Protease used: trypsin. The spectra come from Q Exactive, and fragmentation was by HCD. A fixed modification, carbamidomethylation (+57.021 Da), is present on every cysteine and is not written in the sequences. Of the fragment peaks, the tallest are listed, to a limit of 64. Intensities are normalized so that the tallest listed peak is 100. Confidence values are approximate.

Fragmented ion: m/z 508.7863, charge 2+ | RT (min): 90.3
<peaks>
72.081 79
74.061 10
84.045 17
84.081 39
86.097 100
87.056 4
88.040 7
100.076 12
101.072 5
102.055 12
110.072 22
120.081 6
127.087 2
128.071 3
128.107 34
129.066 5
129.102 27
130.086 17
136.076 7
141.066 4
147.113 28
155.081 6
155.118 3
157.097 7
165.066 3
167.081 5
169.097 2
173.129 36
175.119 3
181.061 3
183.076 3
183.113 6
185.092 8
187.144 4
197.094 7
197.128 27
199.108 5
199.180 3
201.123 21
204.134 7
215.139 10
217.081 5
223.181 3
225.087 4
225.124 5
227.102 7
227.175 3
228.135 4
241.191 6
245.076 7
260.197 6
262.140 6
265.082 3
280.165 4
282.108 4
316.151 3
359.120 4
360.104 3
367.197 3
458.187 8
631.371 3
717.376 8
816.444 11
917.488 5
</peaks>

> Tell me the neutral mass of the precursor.
1015.558 Da; that is (m/z − 1.00728) times 2.

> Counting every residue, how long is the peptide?
Length: 9 residues.

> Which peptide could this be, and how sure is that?
VTVNDEVIK
Probability correct: 99%

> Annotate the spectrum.
immonium V (72.08) | immonium T (74.06) | immonium E-H2O (84.05) | immonium K-NH3 (84.08) | immonium L/I (86.10) | immonium N (87.06) | immonium D (88.04) | immonium E (102.06) | y(1)-H2O (129.10) | y(1)-NH3 (130.09) | y(1) (147.11) | a(2) (173.13) | b(2)-H2O (183.11) | b(2) (201.12) | int DE-CO (217.08) | int DE (245.08) | y(2) (260.20) | int NDE (359.12) | int VNDE (458.19) | y(6) (717.38) | y(7) (816.44) | y(8) (917.49)

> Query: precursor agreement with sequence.
Referenced to the computed m/z of 508.7848, the error is +3.0 ppm.